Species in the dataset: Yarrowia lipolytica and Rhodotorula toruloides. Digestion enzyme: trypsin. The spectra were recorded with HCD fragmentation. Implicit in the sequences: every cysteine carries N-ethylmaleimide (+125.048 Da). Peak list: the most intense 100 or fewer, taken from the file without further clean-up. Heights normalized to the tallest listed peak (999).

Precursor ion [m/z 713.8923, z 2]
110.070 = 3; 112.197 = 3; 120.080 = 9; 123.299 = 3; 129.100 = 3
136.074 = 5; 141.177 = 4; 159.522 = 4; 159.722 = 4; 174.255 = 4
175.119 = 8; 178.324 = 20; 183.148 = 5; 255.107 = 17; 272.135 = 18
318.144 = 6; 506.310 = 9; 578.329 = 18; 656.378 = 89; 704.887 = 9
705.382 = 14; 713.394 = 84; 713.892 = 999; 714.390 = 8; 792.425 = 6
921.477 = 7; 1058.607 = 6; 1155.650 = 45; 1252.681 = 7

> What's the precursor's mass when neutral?
In daltons, 1425.770, from (m/z − 1.00728) × 2.

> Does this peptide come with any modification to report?
No modification to report.

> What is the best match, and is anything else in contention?
1) DRPPNVLELFAR, almost certain

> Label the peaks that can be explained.
713.89 is parent++, 656.38 is y11++, 1155.65 is y10, 272.14 is b2, 578.33 is y10++, 255.11 is b2-NH3, 705.38 is parent-NH3++, 704.89 is parent-H2O++, 120.08 is Imm-F, 506.31 is y4, 714.39 is parent++ isotope, 175.12 is y1, 921.48 is b8, 1058.61 is y9

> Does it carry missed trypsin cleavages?
No missed cleavages.